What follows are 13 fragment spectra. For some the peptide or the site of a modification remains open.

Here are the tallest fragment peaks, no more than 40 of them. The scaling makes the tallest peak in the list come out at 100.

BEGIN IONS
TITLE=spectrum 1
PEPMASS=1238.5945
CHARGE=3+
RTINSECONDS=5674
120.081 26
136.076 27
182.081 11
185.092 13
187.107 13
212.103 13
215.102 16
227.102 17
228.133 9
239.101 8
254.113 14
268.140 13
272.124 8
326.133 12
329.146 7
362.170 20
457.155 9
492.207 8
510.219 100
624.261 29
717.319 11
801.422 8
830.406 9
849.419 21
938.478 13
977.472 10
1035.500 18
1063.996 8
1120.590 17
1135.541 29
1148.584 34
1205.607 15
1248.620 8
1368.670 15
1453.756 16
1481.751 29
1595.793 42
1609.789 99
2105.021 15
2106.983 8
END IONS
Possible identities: none found
Measured neutral mass: 3712.762 Da

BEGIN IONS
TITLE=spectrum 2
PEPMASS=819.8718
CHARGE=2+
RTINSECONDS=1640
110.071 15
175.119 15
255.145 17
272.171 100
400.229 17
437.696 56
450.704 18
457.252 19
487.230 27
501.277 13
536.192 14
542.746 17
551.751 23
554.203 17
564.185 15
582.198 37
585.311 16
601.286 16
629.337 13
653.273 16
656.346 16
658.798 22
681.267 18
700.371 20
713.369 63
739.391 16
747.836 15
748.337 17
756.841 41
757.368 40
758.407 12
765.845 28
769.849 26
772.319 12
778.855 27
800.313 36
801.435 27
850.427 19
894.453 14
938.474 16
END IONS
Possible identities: no reliable match
Measured neutral mass: 1637.729 Da

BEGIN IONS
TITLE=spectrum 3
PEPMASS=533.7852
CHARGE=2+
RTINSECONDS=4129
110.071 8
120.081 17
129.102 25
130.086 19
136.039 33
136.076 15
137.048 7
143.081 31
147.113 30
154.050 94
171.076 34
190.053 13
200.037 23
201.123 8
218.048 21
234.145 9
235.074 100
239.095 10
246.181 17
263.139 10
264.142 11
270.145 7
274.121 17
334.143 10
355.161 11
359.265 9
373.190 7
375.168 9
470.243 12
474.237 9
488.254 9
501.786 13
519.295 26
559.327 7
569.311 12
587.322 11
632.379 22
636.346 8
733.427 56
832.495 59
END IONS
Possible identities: no peptide assigned
Measured neutral mass: 1065.556 Da

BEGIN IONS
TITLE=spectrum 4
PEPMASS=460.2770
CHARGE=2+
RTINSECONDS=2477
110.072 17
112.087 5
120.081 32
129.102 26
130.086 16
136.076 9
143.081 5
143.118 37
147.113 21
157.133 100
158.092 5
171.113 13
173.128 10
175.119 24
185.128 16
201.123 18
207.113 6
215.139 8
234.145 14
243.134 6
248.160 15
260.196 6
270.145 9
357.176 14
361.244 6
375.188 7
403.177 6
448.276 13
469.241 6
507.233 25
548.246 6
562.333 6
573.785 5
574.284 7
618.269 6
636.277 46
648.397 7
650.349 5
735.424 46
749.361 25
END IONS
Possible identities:
* AISSISLTK, probability 95%
Theoretical neutral mass: 918.5386 Da
Error: +0.9 ppm
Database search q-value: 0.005
Measured neutral mass: 918.539 Da
Ion assignments: 129.10 [y1-H2O]; 130.09 [y1-NH3]; 147.11 [y1]; 157.13 [a2]; 185.13 [b2]; 248.16 [y2]; 361.24 [y3]; 375.19 [int SSIS]; 448.28 [y4]; 648.40 [y6]; 735.42 [y7]

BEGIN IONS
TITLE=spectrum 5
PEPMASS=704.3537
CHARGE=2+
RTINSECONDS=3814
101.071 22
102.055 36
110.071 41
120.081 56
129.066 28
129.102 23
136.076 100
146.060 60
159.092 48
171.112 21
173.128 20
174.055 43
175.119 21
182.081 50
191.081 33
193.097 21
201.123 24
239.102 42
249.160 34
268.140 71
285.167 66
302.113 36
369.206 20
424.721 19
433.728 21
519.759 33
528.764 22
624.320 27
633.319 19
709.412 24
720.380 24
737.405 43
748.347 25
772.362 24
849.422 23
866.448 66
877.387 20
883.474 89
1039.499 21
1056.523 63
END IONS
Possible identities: unknown
Measured neutral mass: 1406.693 Da

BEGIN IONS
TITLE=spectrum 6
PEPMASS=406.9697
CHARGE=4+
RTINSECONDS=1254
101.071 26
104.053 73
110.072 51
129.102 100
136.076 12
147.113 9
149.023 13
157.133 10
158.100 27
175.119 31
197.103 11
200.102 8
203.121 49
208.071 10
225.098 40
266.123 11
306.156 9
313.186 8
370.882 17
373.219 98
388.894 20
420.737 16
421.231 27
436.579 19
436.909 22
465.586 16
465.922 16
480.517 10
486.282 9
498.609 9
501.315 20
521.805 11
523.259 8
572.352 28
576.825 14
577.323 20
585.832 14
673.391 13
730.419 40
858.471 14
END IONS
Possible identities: no reliable match
Measured neutral mass: 1623.850 Da

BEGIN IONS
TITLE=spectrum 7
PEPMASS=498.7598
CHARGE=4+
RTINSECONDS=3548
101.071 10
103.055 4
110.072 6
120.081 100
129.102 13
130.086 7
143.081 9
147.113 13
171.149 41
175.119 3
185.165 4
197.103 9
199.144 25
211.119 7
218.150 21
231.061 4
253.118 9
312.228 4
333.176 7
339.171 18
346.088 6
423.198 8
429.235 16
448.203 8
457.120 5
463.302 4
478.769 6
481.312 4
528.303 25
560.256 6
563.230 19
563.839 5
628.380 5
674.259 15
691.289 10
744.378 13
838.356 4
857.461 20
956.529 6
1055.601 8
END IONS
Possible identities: no peptide assigned
Measured neutral mass: 1991.010 Da

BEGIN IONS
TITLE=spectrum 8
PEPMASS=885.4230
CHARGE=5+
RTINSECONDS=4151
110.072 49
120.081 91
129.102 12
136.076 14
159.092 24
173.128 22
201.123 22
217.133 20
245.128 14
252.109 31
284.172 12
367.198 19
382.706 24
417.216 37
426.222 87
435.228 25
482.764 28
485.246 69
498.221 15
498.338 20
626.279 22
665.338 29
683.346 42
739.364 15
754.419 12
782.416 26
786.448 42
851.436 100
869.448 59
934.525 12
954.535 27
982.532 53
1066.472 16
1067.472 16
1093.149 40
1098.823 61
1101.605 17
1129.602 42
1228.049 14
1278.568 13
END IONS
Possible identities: none found
Measured neutral mass: 4422.079 Da

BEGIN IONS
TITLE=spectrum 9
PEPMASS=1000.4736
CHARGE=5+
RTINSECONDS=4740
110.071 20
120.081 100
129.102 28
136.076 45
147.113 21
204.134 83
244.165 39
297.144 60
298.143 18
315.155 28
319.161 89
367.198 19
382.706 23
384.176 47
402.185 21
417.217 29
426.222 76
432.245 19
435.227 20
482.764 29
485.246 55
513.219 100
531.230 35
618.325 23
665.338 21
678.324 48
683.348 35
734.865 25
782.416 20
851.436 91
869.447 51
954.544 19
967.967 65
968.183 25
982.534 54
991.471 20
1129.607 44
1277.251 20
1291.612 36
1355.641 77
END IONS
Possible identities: no peptide assigned
Measured neutral mass: 4997.332 Da

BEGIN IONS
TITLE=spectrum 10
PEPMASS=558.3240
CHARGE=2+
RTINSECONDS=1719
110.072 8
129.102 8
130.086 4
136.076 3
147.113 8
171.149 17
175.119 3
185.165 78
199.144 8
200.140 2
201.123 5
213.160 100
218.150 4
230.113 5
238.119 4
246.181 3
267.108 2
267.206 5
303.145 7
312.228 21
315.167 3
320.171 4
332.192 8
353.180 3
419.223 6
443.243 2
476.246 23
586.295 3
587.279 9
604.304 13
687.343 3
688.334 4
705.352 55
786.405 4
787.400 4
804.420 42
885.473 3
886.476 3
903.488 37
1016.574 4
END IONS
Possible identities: unassigned
Measured neutral mass: 1114.633 Da

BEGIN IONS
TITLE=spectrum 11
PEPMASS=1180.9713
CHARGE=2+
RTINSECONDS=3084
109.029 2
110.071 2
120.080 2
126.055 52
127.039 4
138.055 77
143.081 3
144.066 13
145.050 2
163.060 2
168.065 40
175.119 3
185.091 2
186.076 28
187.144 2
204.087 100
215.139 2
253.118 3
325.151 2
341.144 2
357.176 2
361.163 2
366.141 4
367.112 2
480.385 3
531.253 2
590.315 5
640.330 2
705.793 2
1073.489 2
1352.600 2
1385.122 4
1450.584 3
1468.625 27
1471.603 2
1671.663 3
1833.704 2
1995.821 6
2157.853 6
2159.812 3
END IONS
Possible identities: unknown
Measured neutral mass: 2359.928 Da

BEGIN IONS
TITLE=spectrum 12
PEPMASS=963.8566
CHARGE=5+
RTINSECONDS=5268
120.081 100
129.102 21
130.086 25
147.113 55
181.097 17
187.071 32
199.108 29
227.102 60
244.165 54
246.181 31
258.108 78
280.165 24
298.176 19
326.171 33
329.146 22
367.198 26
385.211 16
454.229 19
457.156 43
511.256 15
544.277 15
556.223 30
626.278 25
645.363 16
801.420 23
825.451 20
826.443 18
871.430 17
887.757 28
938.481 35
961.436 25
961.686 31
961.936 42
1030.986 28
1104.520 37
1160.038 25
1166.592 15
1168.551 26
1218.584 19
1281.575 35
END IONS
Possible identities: unidentified
Measured neutral mass: 4814.247 Da

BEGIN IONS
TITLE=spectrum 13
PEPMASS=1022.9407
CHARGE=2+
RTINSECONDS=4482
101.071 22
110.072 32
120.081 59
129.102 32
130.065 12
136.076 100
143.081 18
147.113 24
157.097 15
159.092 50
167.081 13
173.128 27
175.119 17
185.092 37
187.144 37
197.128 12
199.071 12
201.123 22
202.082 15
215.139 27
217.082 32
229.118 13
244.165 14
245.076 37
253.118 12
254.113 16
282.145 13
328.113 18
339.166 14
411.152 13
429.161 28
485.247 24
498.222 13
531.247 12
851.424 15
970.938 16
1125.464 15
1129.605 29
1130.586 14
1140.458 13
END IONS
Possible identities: not identified
Measured neutral mass: 2043.867 Da

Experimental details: Derived from Drosophila melanogaster. The digestion used trypsin. Spectra were acquired by HCD fragmentation; the instrument was Q Exactive.